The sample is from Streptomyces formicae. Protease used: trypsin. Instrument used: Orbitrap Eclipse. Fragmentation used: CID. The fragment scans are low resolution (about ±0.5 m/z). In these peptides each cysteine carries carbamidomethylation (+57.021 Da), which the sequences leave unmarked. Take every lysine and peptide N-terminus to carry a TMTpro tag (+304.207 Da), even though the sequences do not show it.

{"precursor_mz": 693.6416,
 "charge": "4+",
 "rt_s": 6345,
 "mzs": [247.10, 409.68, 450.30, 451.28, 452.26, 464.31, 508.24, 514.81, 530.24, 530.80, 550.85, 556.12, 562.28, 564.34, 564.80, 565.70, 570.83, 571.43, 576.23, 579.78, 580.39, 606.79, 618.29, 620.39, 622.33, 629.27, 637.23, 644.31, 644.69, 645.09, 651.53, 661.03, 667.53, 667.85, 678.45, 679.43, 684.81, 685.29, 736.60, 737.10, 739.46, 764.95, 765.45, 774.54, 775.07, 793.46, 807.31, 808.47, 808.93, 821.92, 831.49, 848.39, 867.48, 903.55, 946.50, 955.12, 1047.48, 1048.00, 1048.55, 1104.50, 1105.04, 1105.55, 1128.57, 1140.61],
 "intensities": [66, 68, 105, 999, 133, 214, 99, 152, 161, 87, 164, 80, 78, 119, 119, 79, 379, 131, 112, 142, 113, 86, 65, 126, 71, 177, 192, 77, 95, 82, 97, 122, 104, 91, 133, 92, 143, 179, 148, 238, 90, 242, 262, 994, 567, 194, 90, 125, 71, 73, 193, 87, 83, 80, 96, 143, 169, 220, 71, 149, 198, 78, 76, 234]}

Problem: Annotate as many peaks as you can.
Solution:
* 451.28 = y1
* 452.26 = y1 13C
* 564.34 = y2
* 618.29 = b3
* 622.33 = y8++
* 644.69 = b9++
* 678.45 = y3
* 764.95 = b11++
* 807.31 = y4 or y11++
* 821.92 = b12++
* 946.50 = b6
* 1048.00 = b16++
* 1105.04 = b17++
* 1140.61 = b8-H2O

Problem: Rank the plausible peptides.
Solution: AIEAEQIVEQLLEHGENIK (0.99)